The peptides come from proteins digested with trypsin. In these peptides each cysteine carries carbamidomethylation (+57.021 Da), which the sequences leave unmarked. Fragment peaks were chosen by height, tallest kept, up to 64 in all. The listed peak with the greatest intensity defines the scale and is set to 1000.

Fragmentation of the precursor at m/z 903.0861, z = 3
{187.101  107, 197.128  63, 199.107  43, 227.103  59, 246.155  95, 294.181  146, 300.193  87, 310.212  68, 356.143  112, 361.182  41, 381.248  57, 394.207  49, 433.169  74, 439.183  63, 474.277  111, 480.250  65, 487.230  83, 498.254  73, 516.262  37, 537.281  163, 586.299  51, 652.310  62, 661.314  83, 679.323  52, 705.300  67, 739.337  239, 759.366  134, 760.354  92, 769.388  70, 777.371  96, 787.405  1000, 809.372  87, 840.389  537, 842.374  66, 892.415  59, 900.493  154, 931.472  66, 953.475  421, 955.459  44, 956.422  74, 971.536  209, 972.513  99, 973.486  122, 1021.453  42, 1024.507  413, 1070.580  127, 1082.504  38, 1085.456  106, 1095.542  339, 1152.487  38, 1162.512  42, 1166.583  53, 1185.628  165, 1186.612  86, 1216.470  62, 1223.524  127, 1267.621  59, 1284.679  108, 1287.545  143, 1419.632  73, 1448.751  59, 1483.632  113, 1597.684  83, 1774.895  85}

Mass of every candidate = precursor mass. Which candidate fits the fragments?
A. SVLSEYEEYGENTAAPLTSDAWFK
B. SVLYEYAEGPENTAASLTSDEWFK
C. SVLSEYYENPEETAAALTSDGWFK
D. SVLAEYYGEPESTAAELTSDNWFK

Chosen: C (SVLSEYYENPEETAAALTSDGWFK). A count of matched b and y ions gives 4 for A, 3 for B, 13 for C and 2 for D.

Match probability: 99%
Assigned peaks:
840.389: y7
953.475: y8
1024.507: y9
1095.542: y10
739.337: y6
537.281: y4
294.181: y2
356.143: internal PEE
300.193: b3
661.314: b6-H2O
498.254: b5-H2O
652.310: y5
1267.621: y12
1166.583: y11
679.323: b6
1152.487: y20-NH3^2+
516.262: b5